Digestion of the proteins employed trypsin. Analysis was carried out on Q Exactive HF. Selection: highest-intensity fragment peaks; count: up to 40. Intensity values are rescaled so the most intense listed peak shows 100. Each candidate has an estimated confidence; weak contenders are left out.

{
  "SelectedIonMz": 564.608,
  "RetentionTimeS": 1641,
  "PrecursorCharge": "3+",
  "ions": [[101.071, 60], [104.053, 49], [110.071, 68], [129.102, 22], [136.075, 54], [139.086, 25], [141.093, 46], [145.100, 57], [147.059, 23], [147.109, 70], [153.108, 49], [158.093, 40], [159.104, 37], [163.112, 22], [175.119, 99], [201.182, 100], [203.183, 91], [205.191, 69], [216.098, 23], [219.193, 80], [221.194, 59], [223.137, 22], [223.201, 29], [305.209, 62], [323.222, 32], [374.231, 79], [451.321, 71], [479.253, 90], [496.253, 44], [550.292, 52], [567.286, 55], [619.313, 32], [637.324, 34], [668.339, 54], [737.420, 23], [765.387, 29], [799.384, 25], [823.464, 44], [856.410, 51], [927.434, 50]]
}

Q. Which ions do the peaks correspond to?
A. y1 (175.119) | b1 (479.253) | immonium Q (101.071) | y5 (567.286) | immonium Y (136.075) | y6 (668.339) | b2 (550.292) | y8 (856.410) | y9 (927.434) | immonium M (104.053) | y4 (496.253) | y1-NH3 (158.093) | b3 (637.324) | b3-H2O (619.313) | b4 (765.387) | y7 (799.384)

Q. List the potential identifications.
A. [+304.2054]-C[+71.0371]ASQAGMTAYGTR
Certainty: 0.90

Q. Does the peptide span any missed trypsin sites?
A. None present.